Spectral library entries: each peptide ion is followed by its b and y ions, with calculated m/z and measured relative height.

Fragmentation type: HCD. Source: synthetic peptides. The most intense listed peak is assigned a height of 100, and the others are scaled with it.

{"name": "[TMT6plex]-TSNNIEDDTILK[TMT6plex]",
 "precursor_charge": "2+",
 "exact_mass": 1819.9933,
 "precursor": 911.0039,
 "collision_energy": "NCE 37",
 "mz": [331.218, 376.276, 418.250, 489.360, 532.293, 602.444, 646.336, 703.492, 759.420, 818.518, 888.462, 933.545, 1003.489, 1062.588, 1118.516, 1219.564, 1289.715, 1332.648, 1403.758, 1445.732, 1490.790],
 "h": [34, 100, 19, 65, 26, 20, 66, 56, 31, 37, 26, 21, 46, 24, 59, 31, 7, 22, 5, 15, 8],
 "annotation": ["b1+", "y1+", "b2+", "y2+", "b3+", "y3+", "b4+", "y4+", "b5+", "y5+", "b6+", "y6+", "b7+", "y7+", "b8+", "b9+", "y9+", "b10+", "y10+", "b11+", "y11+"]}

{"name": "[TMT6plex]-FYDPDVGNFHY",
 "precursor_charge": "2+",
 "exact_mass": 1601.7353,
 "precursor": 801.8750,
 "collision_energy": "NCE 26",
 "mz": [319.140, 377.239, 466.208, 540.302, 580.251, 637.273, 655.329, 711.338, 736.341, 867.409, 948.421, 966.477, 1023.498, 1063.448, 1137.541, 1226.511, 1284.610],
 "h": [41, 6, 10, 4, 2, 11, 100, 45, 27, 55, 63, 15, 11, 2, 36, 4, 64],
 "annotation": ["y2+", "b1+", "y3+", "b2+", "y4+", "y5+", "b3+", "b10++", "y6+", "b5+", "y8+", "b6+", "b7+", "y9+", "b8+", "y10+", "b9+"]}

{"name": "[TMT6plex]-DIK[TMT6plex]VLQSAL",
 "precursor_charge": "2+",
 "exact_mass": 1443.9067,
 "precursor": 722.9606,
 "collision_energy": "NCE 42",
 "mz": [132.102, 203.139, 290.171, 345.197, 418.230, 457.807, 458.281, 514.349, 578.379, 621.895, 657.413, 815.539, 914.608, 987.640, 1027.692, 1100.724, 1155.750],
 "h": [11, 9, 2, 91, 1, 100, 33, 82, 77, 30, 18, 16, 8, 4, 5, 3, 2],
 "annotation": ["y1+", "y2+", "y3+", "b1+", "y4+", "b4++", "b2+", "b5++", "b6++", "b7++", "b8++", "b3+", "b4+", "y7+", "b5+", "y8+", "b6+"]}

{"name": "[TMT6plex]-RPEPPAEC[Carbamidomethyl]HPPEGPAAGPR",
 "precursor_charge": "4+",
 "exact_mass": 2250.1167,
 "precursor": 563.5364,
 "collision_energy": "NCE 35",
 "mz": [175.119, 193.639, 272.172, 284.664, 306.687, 329.193, 355.213, 386.271, 400.230, 403.740, 426.222, 435.219, 439.258, 471.267, 474.749, 503.780, 542.935, 543.278, 561.942, 568.320, 583.795, 612.367, 617.972, 623.293, 625.342, 652.324, 709.419, 723.333, 754.384, 771.860, 820.386, 842.409, 851.437, 877.509, 948.490, 1006.552, 1166.583],
 "h": [5, 2, 1, 2, 21, 3, 2, 3, 3, 2, 43, 6, 7, 2, 100, 27, 4, 4, 4, 9, 57, 9, 2, 2, 30, 32, 1, 1, 16, 4, 9, 2, 60, 2, 29, 10, 12],
 "annotation": ["y1+", "b1++", "y2+", "y6++", "b3++", "y3+", "b4++", "b1+", "y4+", "b5++", "y9++", "b9+++", "b6++", "y5+", "y10++", "b7++", "b12+++", "y11++", "b13+++", "y6+", "b8++", "b3+", "b15+++", "y12++", "y7+", "b9++", "b4+", "y14++", "y8+", "y15++", "y16++", "b13++", "y9+", "b6+", "y10+", "b7+", "b8+"]}

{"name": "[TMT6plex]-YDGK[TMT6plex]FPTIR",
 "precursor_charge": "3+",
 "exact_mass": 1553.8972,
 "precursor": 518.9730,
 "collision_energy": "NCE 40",
 "mz": [175.119, 288.203, 389.251, 393.234, 461.774, 486.303, 495.819, 508.260, 524.329, 535.308, 565.282, 581.843, 583.834, 633.372, 634.358, 690.900],
 "h": [100, 8, 2, 12, 62, 18, 1, 45, 72, 66, 3, 12, 4, 7, 33, 15],
 "annotation": ["y1+", "y2+", "y3+", "b1+", "b4++", "y4+", "y6++", "b2+", "y7++", "b5++", "b3+", "y8++", "b6++", "y5+", "b7++", "b8++"]}

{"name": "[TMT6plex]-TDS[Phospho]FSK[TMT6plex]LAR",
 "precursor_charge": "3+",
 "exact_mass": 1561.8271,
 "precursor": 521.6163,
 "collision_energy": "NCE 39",
 "mz": [175.119, 246.156, 331.218, 358.753, 359.240, 402.269, 446.245, 475.803, 602.804, 659.346, 694.865],
 "h": [100, 8, 8, 7, 13, 11, 52, 42, 7, 6, 4],
 "annotation": ["y1+", "y2+", "b1+", "y4++", "y3+", "y5++", "b2+", "y6++", "b6++", "b7++", "b8++"]}

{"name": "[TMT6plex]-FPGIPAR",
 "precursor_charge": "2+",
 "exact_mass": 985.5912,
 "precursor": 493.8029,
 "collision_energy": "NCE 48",
 "mz": [175.119, 246.156, 343.209, 377.239, 456.293, 474.291, 513.314, 531.313, 610.367, 644.397],
 "h": [100, 3, 39, 66, 3, 7, 7, 49, 27, 10],
 "annotation": ["y1+", "y2+", "y3+", "b1+", "y4+", "b2+", "y5+", "b3+", "y6+", "b4+"]}

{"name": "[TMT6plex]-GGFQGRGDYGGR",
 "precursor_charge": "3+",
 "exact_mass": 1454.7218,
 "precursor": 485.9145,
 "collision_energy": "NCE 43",
 "mz": [175.119, 226.616, 232.140, 287.192, 289.162, 344.213, 390.691, 416.735, 419.202, 445.246, 452.225, 483.231, 491.282, 502.759, 556.765, 567.252, 584.291, 585.276, 612.802, 619.340, 624.274, 641.312, 676.362],
 "h": [46, 1, 7, 9, 24, 60, 2, 6, 4, 2, 100, 2, 42, 41, 1, 7, 3, 3, 4, 11, 26, 6, 9],
 "annotation": ["y1+", "y4++", "y2+", "b1+", "y3+", "b2+", "y7++", "b6++", "y8++", "b7++", "y4+", "y9++", "b3+", "b8++", "y10++", "y5+", "b9++", "y11++", "b10++", "b4+", "y6+", "b11++", "b5+"]}

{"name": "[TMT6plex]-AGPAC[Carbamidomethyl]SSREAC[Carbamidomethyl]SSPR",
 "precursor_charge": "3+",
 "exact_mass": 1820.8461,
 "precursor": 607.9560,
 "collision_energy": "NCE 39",
 "mz": [175.119, 272.172, 301.207, 358.229, 359.204, 446.236, 508.761, 525.243, 526.319, 568.759, 573.282, 606.266, 608.801, 677.304, 686.349, 688.816, 732.332, 732.820, 761.330, 775.848, 806.346, 824.374, 860.413],
 "h": [64, 44, 33, 60, 14, 30, 35, 12, 72, 12, 20, 32, 33, 56, 31, 34, 43, 46, 73, 100, 52, 22, 10],
 "annotation": ["y1+", "y2+", "b1+", "b2+", "y3+", "y4+", "b8++", "y9++", "b4+", "y10++", "b9++", "y5+", "b10++", "y6+", "b5+", "b11++", "b12++", "y13++", "y14++", "b13++", "y7+", "b14++", "b7+"]}

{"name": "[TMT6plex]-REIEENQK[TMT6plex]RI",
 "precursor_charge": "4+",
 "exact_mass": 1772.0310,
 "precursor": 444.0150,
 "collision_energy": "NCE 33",
 "mz": [132.102, 193.639, 258.161, 314.703, 323.234, 379.224, 387.263, 495.952, 500.767, 508.806, 573.327, 629.869, 694.391],
 "h": [12, 16, 36, 8, 8, 32, 8, 92, 44, 84, 100, 48, 12],
 "annotation": ["y1+", "b1++", "b2++", "b3++", "y3++", "b4++", "y4++", "b8+++", "b6++", "y6++", "y7++", "y8++", "y9++"]}